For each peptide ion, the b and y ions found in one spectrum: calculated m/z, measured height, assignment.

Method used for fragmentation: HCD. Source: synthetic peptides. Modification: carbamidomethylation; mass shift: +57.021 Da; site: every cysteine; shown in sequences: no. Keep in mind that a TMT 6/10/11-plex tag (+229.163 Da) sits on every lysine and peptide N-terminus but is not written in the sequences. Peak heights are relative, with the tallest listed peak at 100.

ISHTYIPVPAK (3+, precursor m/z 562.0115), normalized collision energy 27
544.366 <100> y3; 416.232 <55> b5++; 272.686 <48> y3++; 472.774 <46> b6++; 740.487 <45> y5; 334.700 <23> b4++; 944.540 <15> b6; 521.300 <11> b7++;
370.747 <9> y5++; 831.456 <9> b5; 376.276 <8> y1; 570.834 <7> b8++; 447.313 <5> y2; 643.434 <5> y4; 668.393 <5> b4; 427.289 <4> y6++;
567.345 <4> b3; 284.176 <3> b3++; 1140.661 <2> b8; 853.571 <1> y6

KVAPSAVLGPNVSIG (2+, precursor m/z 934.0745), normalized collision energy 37
556.366 <100> b7++; 641.418 <43> b9++; 757.534 <40> b3; 612.908 <39> b8++; 587.428 <36> b1; 1111.724 <35> b7; 1012.656 <34> b6; 686.497 <28> b2;
1224.808 <18> b8; 1281.829 <14> b9; 941.618 <10> b5; 746.966 <9> b11++; 189.123 <3> y2; 586.320 <2> y6; 689.945 <2> b10++; 796.500 <2> b12++;
854.586 <1> b4

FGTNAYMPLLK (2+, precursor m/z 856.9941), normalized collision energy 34
699.497 <100> y4; 376.276 <64> y1; 883.451 <51> b6; 1014.492 <49> b7; 720.388 <32> b5; 830.537 <29> y5; 377.239 <28> b1; 489.360 <27> y2;
649.351 <24> b4; 535.308 <14> b3; 993.600 <14> y6; 1337.713 <13> b10; 434.260 <12> b2; 1224.628 <10> b9; 1336.750 <9> y10; 1064.638 <8> y7;
1178.681 <5> y8; 602.444 <4> y3; 1279.728 <3> y9; 1111.544 <2> b8

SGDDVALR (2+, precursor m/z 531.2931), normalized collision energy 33
604.278 <100> b4; 458.309 <83> y4; 175.119 <70> y1; 774.383 <56> b6; 573.336 <35> y5; 489.251 <34> b3; 703.346 <30> b5; 887.467 <25> b7;
745.384 <10> y7; 317.202 <6> b1; 288.203 <4> y2; 359.240 <3> y3

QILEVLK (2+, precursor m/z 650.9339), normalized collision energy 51
358.229 <100> b1; 471.313 <36> b2; 376.276 <25> y1; 584.397 <22> b3; 713.440 <21> b4; 489.360 <11> y2; 472.323 <5> y6++; 588.428 <5> y3;
717.471 <2> y4; 812.508 <2> b5; 830.555 <2> y5

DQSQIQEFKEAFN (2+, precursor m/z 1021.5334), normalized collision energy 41
345.197 <100> b1; 688.346 <79> b4; 473.256 <44> b2; 560.288 <38> b3; 801.430 <32> b5; 929.489 <22> b6; 1058.532 <20> b7; 846.454 <18> b10++;
781.933 <12> b9++; 837.467 <8> y5; 1205.600 <8> b8; 984.535 <6> y6; 881.972 <5> b11++; 133.061 <3> y1; 1113.578 <3> y7; 1241.636 <3> y8;
280.129 <2> y2

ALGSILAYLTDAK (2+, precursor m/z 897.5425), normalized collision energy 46
558.345 <100> b4; 301.207 <85> b1; 447.313 <58> y2; 671.429 <52> b5; 471.313 <44> b3; 784.513 <40> b6; 414.291 <32> b2; 376.276 <26> y1;
855.550 <24> b7; 663.387 <11> y4; 562.340 <10> y3; 776.472 <8> y5; 939.535 <4> y6; 1010.572 <4> y7; 1018.613 <4> b8; 1123.656 <2> y8;
1131.698 <1> b9

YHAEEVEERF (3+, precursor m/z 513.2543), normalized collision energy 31
530.292 <100> b2; 265.650 <98> b2++; 365.690 <57> b4++; 580.273 <55> y4; 808.384 <51> y6; 430.211 <50> b5++; 679.341 <49> y5; 393.234 <43> b1;
301.168 <38> b3++; 451.230 <34> y3; 937.426 <34> y7; 601.330 <20> b3; 1008.463 <12> y8; 322.187 <11> y2; 730.372 <9> b4; 859.415 <9> b5;
544.267 <5> b7++; 166.086 <4> y1; 479.745 <4> b6++; 573.265 <2> y9++; 608.788 <1> b8++

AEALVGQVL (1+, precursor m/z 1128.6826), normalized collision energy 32
614.371 <100> b4; 501.287 <61> b3; 713.440 <58> b5; 898.520 <34> b7; 430.250 <31> b2; 770.461 <21> b6; 997.588 <15> b8; 301.207 <11> b1

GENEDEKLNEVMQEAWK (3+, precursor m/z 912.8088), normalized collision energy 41
376.276 <100> y1; 808.912 <70> b10++; 562.355 <56> y2; 774.347 <53> b5; 633.392 <45> y3; 744.391 <30> b9++; 903.389 <30> b6; 416.234 <26> b2;
630.827 <24> b7++; 1021.534 <21> y6; 858.446 <19> b11++; 923.966 <19> b12++; 687.369 <15> b8++; 287.192 <14> b1; 659.320 <14> b4; 762.435 <14> y4;
530.277 <13> b3

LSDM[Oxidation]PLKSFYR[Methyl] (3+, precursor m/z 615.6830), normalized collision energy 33
545.313 <100> b3; 650.868 <65> y8++; 189.135 <37> y1; 577.350 <29> y7++; 343.254 <18> b1; 630.375 <11> b7++; 828.957 <11> b10++; 747.426 <10> b9++;
692.349 <9> b4; 751.897 <9> y10++; 586.298 <5> y4; 673.891 <5> b8++; 430.286 <4> b2; 499.266 <4> y3; 352.198 <3> y2; 472.282 <3> y5++;
708.381 <2> y9++; 943.556 <2> y5

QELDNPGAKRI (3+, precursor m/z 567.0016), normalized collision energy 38
492.811 <100> y7++; 715.382 <66> b4; 487.271 <16> b2; 435.790 <15> y6++; 829.425 <12> b5; 358.229 <9> b1; 671.388 <9> y10++; 606.867 <7> y9++;
600.355 <6> b3; 706.401 <5> b9++; 550.325 <4> y8++; 870.572 <3> y6; 984.615 <2> y7; 288.203 <1> y2

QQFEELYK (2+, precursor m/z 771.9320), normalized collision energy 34
358.229 <100> b1; 376.276 <81> y1; 486.287 <68> b2; 539.339 <68> y2; 891.441 <67> b5; 762.398 <52> b4; 652.423 <47> y3; 1004.525 <41> b6;
781.466 <39> y4; 633.356 <32> b3; 1185.635 <25> y7; 910.508 <24> y5; 1057.577 <24> y6; 1167.588 <21> b7